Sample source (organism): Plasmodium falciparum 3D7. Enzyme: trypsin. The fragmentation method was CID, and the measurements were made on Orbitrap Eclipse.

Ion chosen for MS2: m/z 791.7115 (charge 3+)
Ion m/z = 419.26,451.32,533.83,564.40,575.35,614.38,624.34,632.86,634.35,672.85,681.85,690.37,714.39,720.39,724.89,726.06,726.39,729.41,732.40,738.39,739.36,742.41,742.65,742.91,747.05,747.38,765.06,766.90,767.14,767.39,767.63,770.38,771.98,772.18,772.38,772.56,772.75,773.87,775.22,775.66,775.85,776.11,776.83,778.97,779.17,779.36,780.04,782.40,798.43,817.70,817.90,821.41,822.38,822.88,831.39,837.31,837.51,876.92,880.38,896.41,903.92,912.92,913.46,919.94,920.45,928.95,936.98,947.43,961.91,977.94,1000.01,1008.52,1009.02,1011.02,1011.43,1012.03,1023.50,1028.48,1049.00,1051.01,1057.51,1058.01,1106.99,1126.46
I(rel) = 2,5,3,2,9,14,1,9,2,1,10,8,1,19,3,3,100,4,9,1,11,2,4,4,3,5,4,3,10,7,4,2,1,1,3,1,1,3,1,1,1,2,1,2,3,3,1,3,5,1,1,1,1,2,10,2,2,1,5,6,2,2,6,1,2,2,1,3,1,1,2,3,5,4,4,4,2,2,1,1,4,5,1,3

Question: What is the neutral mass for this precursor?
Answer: 2372.113 Da, calculated as (m/z − 1.00728) × 3.

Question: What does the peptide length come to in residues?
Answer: Length: 11 residues.

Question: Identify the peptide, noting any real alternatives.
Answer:
1) [+304.2071]-NSQK[+304.2071]T[+79.9663]DDS[+79.9663]DYK[+304.2071]	98%

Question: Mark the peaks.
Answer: {"b1": 419.26, "y1": 451.32, "b4++": 533.83, "b5-H3PO4++": 575.35, "y2": 614.38, "b6-H3PO4++": 632.86, "b3": 634.35, "b6-H2O++": 672.85, "b6++": 681.85, "b7-H3PO4++": 690.37, "y3": 729.41, "b7++": 739.36, "b8-H3PO4++": 773.87, "y4-H3PO4": 798.43, "y8-H3PO4++": 821.41, "b9-H3PO4++": 831.39, "b9++": 880.38, "y4": 896.41, "b10-H3PO4++": 912.92, "y5-H3PO4": 913.46, "y10-H3PO4++": 928.95, "b10++": 961.91, "y10++": 977.94, "y5": 1011.43, "y6-H3PO4": 1028.48, "y6": 1126.46}

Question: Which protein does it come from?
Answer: Uncharacterized protein (PF3D7_0924100, Q8I2R6), residues 339 to 349.

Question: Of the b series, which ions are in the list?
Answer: b1, b3, b4, b6, b7, b9 and b10.